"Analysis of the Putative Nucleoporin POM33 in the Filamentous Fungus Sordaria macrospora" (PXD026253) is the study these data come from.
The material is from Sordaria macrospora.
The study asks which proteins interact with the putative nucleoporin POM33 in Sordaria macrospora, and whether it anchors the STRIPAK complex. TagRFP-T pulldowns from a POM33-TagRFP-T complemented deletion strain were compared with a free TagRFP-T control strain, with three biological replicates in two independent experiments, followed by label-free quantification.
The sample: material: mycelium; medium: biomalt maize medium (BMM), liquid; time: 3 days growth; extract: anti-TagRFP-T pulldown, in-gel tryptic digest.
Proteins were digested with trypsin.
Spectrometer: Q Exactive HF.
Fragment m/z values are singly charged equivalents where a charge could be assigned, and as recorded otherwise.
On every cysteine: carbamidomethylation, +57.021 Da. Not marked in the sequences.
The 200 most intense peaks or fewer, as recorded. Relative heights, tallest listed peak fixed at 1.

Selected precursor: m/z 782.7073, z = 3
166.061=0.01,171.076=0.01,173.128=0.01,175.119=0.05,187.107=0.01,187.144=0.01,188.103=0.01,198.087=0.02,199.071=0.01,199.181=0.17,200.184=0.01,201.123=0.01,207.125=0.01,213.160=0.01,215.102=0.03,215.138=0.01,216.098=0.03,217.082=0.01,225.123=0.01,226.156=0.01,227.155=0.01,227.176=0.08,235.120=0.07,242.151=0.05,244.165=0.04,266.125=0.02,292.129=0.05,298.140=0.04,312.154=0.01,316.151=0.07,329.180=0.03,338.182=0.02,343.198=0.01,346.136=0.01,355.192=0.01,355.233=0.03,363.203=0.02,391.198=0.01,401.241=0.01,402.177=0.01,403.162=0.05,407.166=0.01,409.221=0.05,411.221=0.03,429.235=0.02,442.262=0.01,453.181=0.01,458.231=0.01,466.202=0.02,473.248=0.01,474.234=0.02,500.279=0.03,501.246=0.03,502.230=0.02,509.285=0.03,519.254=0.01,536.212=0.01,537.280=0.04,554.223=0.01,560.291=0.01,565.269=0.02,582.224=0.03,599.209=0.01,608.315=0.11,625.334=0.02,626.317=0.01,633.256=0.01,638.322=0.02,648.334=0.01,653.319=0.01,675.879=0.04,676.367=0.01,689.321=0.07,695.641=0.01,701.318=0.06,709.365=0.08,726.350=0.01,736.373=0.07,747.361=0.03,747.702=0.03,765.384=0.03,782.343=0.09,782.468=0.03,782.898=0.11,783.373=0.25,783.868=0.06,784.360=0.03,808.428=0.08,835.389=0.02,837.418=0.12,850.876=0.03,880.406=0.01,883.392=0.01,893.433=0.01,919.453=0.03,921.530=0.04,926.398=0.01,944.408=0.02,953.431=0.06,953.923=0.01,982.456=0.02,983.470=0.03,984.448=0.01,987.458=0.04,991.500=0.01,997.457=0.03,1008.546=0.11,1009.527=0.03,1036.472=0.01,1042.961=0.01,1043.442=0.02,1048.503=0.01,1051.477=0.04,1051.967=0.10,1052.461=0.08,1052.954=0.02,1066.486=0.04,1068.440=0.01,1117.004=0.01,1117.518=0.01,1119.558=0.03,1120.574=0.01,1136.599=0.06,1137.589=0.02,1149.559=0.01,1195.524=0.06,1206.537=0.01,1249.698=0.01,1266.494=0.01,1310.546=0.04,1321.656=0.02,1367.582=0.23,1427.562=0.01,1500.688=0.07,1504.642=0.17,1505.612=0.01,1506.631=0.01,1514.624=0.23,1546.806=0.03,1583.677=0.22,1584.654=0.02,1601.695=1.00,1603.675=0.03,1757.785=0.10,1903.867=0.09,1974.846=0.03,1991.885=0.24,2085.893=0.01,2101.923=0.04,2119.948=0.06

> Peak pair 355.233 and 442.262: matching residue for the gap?
Delta = 87.029; match: serine (S) (residue mass 87.032).

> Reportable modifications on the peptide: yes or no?
No, none.

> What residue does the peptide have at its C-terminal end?
Arginine, symbol R.

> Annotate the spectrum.
1601.695 [y14] | 1991.885 [y18] | 1367.582 [y12] | 1583.677 [y14-18] | 199.181 [a2] | 1504.642 [y13] | 837.418 [y7] | 608.315 [y5] | 1757.785 [y16] | 1051.967 [y19-17^2] | 227.176 [b2] | 1052.461 [y19-17^2+i] | 689.321 [b13-17^2] | 235.120 [internal-PH] | 736.373 [y6] | 1195.524 [y10] | 2119.948 [y19] | 175.119 [y1] | 292.129 [internal-SFG] | 409.221 [y3] | 242.151 [internal-LQ] | 2101.923 [y19-18] | 1066.486 [y9] | 1051.477 [y19-18^2] | 537.280 [y4] | 1310.546 [y11] | 1974.846 [y18-17] | 216.098 [internal-QS] | 850.876 [y15^2] | 355.233 [b3] | 329.180 [internal-LQS] | 1052.954 [y19-17^2+2i] | 198.087 [internal-QS-18] | 338.182 [y2] | 944.408 [y17-17^2] | 1584.654 [y14-17] | 391.198 [internal-SFGV] | 442.262 [b4] | 200.184 [a2+i] | 407.166 [internal-PHGD] | 207.125 [internal-PH-28] | 1117.004 [y20^2] | 199.071 [internal-DT-18] | 188.103 [internal-QS-28] | 536.212 [internal-PHGDE] | 217.082 [internal-DT]

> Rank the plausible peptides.
LLQSFGVPHGDENDTQAQAYR, 0.99

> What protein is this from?
Tetraspanin Tsp3 (SMACR_08170, A0A8S8ZIQ6), residues 324 to 344.

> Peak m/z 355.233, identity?
You are looking at b3 at m/z 355.233, which corresponds to the first 3 residues (LLQ), charge 1+.

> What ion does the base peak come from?
It is y14 at m/z 1601.695: the last 14 residues (PHGDENDTQAQAYR), charge 1+.